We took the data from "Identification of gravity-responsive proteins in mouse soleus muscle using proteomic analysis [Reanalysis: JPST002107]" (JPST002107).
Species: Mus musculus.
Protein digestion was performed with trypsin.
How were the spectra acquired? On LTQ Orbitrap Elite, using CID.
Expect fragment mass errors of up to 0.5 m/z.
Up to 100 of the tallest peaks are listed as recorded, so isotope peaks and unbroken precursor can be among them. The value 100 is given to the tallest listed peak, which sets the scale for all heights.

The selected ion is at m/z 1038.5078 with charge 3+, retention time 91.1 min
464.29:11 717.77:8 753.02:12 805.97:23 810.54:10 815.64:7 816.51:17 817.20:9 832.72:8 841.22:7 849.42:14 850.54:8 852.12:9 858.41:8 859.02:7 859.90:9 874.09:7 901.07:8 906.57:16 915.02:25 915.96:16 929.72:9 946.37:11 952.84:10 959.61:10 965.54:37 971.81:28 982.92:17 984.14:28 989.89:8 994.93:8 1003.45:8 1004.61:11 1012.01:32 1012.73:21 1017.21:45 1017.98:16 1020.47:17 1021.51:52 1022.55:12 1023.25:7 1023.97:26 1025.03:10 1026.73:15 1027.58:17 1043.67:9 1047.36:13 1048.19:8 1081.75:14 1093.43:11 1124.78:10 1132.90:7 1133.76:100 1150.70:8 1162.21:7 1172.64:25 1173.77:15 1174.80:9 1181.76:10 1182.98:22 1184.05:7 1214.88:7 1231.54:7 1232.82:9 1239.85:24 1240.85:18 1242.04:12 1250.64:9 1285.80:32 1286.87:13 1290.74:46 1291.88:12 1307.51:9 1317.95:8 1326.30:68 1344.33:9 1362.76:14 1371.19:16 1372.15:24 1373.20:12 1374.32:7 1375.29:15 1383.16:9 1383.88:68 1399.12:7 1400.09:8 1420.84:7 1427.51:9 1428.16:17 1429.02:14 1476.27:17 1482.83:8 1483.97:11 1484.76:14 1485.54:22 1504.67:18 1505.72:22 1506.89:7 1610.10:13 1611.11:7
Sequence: no peptide assigned
Neutral mass: 3112.502 Da